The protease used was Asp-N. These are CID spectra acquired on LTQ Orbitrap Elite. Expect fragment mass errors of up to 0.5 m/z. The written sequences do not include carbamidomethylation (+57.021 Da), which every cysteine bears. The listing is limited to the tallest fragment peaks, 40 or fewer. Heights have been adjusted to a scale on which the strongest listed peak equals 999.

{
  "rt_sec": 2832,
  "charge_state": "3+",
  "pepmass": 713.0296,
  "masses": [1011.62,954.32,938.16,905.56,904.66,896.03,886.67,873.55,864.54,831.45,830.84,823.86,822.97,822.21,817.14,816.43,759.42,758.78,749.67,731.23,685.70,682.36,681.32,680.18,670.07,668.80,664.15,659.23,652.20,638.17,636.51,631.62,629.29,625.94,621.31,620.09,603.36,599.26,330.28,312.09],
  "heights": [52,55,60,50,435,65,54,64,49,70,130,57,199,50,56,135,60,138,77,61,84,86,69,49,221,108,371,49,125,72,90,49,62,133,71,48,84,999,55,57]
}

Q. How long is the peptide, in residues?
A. It contains 18 residues.

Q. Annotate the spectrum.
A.
y6	731.23
y13^2	758.78
y14^2 +K	822.97
y15^2 +Y	904.66
y16^2 +V	954.32
y16^3	636.51
y17^3 +T	670.07
b3 +(ac)-STV	330.28
b5 +YK	621.31
b11^2	668.80
b14^2 +APK	816.43
b15^2 +N	873.55
b16^2 +E	938.16
b16^3	625.94
b17^3 +D	664.15
b3-H2O	312.09
b5-H2O or y15^3	603.36

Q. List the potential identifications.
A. {"(ac)-STVYKLKTSERAPKNEDE": "almost certain, 99%"}

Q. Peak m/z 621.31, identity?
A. The ion observed at m/z 621.31 is b5. It represents the first 5 residues (STVYK), charge 1+.